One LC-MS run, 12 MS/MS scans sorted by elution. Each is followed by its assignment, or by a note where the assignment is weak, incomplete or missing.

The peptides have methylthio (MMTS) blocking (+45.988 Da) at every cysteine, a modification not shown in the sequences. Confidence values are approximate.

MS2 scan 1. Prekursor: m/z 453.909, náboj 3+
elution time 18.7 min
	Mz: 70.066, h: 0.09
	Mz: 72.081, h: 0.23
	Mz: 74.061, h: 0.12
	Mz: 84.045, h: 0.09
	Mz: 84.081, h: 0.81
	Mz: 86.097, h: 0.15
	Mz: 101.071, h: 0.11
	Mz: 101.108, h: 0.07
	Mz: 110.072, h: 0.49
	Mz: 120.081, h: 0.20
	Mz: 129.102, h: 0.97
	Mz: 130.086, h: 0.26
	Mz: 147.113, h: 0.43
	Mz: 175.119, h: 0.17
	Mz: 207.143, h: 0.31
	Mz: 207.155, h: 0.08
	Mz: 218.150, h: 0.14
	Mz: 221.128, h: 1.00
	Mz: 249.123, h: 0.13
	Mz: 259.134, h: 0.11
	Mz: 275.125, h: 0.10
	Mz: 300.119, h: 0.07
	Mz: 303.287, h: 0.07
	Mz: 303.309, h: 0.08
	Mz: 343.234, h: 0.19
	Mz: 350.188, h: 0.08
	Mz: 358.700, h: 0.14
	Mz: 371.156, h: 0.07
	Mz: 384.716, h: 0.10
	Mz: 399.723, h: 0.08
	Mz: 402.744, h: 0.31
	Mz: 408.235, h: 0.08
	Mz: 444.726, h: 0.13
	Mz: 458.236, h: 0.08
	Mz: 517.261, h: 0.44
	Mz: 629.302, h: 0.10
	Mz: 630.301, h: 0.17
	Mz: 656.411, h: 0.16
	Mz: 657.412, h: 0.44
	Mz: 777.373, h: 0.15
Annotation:
m/z 70.07: Imm-P
m/z 72.08: Imm-V
m/z 74.06: y1(2+)
m/z 84.08: Imm-K-NH3
m/z 101.11: a1
m/z 129.10: y1-H2O
m/z 130.09: y1-NH3
m/z 147.11: y1
m/z 218.15: y2
m/z 259.13: y5(2+)
m/z 300.12: internal PSD
m/z 371.16: internal PSDA
m/z 399.72: y8-H2O(2+)
m/z 517.26: y5
Likeliest peptide: KGDKDTVVPSDAK
Confidence in the match: leaning, 65%

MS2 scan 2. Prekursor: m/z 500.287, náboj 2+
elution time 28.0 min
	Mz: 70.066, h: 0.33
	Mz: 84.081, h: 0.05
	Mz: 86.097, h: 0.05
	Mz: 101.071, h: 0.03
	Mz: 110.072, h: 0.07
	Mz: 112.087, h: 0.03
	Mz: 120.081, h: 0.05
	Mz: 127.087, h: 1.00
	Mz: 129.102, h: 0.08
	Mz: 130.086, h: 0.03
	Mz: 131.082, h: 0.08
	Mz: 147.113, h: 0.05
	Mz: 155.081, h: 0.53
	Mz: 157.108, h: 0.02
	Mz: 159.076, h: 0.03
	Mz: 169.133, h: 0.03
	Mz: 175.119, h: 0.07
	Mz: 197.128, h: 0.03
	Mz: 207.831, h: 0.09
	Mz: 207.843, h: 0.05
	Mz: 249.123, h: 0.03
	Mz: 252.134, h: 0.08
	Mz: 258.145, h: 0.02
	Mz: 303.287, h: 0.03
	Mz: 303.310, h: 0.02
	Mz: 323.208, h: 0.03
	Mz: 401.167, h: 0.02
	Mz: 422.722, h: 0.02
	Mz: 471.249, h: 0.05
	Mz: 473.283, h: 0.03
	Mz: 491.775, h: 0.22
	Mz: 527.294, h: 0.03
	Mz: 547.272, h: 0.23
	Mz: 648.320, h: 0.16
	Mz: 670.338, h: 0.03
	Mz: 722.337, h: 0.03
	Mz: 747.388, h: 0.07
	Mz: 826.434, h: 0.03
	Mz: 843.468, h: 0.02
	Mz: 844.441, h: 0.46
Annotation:
m/z 86.10: Imm-L/I
m/z 101.07: Imm-Q
m/z 112.09: Imm-R-NH3
m/z 157.11: y1-H2O
m/z 175.12: y1
m/z 473.28: y4
m/z 491.78: parent-NH3(2+)
m/z 527.29: b4
m/z 826.43: y7-NH3
m/z 843.47: y7
Likeliest peptide: RLQELNAR
Confidence in the match: tentative, 50%
Further peaks fit a co-eluting peptide: GPPVTPSSEK, charge 2, m/z 499.76; its peaks: y1 147.11, b2 155.08, b3 252.13, y5 547.27, y6 648.32, y7 747.39, y8 844.44

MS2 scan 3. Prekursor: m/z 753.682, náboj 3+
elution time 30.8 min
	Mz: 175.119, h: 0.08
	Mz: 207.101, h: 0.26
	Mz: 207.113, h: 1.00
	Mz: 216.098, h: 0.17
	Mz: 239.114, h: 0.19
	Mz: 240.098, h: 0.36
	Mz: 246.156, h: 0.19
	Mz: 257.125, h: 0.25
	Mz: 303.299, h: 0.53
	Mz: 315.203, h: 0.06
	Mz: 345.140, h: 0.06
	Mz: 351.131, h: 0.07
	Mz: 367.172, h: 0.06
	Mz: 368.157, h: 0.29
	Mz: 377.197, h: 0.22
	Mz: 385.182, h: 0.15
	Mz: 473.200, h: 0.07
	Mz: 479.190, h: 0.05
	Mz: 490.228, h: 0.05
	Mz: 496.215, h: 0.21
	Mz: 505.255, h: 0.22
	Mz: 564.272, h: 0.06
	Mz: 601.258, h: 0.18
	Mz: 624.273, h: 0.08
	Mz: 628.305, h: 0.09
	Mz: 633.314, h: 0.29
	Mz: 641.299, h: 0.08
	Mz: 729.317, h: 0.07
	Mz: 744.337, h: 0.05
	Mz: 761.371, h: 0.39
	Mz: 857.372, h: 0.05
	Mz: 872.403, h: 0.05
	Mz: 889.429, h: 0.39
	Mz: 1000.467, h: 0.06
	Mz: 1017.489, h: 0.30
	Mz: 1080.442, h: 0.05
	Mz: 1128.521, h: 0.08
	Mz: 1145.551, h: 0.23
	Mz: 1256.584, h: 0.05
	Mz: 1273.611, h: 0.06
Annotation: -
Likeliest peptide: not identified

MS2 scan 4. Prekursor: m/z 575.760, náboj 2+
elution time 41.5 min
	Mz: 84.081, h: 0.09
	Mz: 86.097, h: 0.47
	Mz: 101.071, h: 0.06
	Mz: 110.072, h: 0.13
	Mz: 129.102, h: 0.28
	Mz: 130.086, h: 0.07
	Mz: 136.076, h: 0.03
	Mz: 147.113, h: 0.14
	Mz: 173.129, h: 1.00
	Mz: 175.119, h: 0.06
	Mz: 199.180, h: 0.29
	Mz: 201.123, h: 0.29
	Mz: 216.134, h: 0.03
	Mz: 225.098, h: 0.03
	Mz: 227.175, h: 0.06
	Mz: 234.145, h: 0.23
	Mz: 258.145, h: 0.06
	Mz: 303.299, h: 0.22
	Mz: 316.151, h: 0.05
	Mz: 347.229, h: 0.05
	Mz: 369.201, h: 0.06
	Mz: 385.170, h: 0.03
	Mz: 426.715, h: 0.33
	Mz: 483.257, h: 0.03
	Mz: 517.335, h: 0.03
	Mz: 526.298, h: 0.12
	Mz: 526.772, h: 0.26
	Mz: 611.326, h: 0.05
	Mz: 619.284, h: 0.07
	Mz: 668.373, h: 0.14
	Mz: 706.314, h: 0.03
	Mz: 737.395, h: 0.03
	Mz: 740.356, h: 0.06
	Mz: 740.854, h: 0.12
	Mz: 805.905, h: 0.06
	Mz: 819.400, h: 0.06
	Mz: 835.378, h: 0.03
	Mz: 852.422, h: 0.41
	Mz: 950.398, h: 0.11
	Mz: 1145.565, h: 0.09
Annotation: -
Likeliest peptide: no confident match

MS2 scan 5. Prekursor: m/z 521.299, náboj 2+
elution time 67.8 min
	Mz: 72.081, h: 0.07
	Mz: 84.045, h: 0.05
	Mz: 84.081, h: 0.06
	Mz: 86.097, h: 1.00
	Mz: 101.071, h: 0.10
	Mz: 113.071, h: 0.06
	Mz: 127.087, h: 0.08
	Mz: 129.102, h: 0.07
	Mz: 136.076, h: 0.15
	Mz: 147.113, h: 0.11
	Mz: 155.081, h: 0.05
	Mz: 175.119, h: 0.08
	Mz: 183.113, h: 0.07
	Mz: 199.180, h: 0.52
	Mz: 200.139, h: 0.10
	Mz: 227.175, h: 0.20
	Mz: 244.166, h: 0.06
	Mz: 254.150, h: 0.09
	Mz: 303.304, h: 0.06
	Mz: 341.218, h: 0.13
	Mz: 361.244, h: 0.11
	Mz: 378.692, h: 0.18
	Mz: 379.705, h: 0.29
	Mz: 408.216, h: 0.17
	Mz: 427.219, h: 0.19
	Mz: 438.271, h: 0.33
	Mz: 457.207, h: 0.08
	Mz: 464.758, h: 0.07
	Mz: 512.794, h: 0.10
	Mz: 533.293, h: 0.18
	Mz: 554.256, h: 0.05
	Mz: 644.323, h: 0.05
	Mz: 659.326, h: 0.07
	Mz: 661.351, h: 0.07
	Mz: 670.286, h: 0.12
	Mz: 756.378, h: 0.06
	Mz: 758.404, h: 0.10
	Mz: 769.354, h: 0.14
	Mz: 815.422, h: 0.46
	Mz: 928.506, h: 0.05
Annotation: -
Likeliest peptide: no peptide assigned

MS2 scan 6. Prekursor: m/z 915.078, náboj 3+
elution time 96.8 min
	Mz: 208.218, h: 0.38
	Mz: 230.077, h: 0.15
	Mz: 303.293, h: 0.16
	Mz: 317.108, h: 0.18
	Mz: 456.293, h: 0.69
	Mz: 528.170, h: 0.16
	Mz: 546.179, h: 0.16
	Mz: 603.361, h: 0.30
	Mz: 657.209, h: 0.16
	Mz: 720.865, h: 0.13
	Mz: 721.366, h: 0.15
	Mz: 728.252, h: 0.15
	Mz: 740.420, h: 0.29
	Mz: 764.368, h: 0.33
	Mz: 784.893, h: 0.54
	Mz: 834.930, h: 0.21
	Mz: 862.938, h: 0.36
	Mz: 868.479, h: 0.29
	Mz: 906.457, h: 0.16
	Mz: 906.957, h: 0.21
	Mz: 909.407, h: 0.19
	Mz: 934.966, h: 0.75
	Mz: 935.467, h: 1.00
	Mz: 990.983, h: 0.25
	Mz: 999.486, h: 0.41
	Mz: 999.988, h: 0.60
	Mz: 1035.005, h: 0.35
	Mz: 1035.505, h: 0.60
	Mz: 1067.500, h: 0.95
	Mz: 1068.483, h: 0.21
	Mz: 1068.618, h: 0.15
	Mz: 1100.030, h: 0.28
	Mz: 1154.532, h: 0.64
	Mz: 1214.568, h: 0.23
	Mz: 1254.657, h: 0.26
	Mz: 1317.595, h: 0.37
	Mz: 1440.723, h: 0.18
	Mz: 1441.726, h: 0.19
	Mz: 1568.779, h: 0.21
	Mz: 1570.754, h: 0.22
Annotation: -
Likeliest peptide: none found

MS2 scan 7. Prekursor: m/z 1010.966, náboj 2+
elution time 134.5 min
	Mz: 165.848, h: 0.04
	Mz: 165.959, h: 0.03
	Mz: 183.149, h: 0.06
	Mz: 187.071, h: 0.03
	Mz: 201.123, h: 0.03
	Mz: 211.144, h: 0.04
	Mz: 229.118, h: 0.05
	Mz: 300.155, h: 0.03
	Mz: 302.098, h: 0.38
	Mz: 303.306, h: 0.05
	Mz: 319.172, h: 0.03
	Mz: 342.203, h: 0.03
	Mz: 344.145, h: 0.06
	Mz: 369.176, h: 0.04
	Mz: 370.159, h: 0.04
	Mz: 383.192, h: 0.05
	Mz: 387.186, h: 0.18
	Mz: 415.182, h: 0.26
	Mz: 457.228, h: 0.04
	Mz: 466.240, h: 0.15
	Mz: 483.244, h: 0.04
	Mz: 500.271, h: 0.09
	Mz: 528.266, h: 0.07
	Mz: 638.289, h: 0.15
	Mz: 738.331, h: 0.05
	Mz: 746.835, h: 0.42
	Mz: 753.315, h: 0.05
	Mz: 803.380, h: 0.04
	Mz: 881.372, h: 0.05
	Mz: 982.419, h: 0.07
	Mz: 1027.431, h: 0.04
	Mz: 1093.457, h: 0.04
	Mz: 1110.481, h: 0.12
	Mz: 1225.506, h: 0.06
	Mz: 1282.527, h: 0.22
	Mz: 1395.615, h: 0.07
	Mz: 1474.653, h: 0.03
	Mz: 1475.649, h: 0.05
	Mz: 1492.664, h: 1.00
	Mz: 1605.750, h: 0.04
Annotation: -
Likeliest peptide: none found

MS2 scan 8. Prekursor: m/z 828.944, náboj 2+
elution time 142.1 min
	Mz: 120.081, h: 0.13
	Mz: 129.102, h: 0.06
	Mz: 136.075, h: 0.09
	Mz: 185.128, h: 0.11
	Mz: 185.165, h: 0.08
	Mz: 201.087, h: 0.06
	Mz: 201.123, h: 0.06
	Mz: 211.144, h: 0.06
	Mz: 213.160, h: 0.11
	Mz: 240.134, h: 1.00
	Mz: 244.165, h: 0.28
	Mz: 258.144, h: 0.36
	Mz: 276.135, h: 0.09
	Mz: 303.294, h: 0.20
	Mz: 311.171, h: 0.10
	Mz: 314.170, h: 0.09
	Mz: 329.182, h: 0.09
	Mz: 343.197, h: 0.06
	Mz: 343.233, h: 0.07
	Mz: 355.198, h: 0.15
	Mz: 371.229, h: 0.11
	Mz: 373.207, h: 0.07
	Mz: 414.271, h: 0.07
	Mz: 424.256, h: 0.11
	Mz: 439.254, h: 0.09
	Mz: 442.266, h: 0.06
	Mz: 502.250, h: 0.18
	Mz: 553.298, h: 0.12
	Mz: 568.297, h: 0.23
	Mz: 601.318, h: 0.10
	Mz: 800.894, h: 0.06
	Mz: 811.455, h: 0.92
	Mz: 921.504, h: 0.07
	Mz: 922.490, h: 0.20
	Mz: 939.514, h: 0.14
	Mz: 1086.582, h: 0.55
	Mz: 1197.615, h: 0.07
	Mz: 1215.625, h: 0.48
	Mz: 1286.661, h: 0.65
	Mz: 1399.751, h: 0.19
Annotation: -
Likeliest peptide: unidentified

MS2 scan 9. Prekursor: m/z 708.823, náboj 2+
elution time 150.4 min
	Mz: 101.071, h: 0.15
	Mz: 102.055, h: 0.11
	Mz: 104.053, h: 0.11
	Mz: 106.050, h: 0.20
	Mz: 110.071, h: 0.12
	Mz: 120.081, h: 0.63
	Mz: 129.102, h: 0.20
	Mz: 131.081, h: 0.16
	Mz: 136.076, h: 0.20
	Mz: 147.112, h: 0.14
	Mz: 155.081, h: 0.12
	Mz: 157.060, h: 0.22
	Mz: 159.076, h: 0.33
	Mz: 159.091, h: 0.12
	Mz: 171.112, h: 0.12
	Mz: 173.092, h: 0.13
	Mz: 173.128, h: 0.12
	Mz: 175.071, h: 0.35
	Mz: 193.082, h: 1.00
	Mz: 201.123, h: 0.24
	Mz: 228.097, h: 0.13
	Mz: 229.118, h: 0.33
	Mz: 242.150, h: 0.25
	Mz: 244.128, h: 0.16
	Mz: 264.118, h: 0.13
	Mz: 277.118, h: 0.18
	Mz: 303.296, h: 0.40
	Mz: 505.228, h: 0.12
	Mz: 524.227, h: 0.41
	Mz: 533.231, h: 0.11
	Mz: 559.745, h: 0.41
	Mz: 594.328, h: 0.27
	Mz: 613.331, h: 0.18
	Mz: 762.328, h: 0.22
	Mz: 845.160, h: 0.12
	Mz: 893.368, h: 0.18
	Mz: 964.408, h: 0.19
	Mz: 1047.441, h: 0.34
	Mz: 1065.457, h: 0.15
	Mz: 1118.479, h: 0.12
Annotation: -
Likeliest peptide: none found

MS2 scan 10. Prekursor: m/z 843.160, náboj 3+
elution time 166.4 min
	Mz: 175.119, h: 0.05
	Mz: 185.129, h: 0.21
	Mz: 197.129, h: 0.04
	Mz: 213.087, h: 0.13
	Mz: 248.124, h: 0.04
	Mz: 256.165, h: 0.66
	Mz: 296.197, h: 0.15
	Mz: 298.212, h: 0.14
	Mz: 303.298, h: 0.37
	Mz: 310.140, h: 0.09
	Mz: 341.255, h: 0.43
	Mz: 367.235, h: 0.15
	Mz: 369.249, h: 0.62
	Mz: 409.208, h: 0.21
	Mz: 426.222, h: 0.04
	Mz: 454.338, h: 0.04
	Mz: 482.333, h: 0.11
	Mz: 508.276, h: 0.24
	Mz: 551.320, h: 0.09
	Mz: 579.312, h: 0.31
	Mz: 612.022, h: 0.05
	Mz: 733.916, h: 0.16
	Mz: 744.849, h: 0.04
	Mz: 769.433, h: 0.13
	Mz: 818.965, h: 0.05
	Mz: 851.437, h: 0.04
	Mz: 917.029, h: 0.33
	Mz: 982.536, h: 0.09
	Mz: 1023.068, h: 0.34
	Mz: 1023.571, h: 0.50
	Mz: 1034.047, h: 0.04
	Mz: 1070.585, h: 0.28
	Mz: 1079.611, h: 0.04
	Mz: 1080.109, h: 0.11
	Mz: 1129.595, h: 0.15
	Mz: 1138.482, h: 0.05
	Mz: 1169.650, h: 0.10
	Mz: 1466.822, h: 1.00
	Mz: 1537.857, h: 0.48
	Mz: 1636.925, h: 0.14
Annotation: -
Likeliest peptide: not identified

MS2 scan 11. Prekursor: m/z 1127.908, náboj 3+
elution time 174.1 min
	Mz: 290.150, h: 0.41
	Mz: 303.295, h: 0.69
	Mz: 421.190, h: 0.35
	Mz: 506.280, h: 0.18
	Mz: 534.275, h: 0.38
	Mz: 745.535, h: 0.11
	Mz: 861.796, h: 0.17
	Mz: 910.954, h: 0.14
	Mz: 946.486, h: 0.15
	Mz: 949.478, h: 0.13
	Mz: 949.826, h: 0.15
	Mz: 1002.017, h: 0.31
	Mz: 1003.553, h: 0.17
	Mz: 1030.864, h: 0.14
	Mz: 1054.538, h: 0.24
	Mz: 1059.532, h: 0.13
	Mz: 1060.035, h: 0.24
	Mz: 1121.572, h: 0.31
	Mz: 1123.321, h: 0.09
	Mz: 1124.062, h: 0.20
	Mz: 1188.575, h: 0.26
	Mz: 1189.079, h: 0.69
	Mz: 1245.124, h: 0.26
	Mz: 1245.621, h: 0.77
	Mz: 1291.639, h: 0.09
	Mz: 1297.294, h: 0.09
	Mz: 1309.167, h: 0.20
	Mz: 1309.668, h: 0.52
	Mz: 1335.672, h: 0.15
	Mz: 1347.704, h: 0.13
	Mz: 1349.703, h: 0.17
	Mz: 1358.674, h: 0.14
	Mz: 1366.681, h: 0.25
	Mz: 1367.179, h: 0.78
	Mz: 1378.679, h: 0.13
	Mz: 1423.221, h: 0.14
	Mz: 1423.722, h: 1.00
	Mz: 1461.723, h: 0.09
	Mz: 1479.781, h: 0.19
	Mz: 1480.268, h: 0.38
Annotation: -
Likeliest peptide: unassigned

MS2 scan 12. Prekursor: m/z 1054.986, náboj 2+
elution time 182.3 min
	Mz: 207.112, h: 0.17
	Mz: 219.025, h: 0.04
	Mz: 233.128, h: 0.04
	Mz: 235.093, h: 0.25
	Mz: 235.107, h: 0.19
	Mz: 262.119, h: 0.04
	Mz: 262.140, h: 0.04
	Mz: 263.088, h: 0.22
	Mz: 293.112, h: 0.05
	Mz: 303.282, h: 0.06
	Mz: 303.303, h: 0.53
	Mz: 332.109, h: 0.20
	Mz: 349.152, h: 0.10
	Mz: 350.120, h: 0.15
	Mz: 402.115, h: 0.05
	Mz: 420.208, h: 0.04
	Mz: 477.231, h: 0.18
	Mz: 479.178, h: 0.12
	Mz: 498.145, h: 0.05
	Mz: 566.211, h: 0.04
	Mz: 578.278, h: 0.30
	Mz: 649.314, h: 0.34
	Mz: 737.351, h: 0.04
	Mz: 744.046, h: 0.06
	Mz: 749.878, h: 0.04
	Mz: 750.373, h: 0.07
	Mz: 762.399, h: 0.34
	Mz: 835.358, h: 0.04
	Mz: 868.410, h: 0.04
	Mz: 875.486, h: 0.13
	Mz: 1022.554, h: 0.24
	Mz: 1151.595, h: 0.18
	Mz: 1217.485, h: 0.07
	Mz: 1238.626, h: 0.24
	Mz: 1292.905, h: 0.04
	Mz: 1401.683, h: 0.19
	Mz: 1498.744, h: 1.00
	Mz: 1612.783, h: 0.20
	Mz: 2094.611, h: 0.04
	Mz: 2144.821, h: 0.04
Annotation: -
Likeliest peptide: none found

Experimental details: Sample species: Mus musculus. The study asks how Fgf/Erk signalling inhibition in mouse trophoblast stem cells turns the repressor Erf into a partner of the NCoR1/2 co-repressor complex to drive differentiation. Flag-tagged Erf or Tbl1x was pulled down from nuclear extracts of PD0325901-treated cells and interactors were identified by mass spectrometry. These two runs are Tbl1x-3xFlag pull-downs after PD treatment. Experimental condition: strain: TSGFP trophoblast stem cell line; material: trophoblast stem cells; genotype: Tbl1x-3xFlag overexpression; treatment: PD0325901; dose: 3 µM; extract: anti-FLAG co-immunoprecipitation of nuclear extract, on-bead digest; method: Q Exactive HF. The sample was digested using trypsin. Precursors were fragmented using HCD.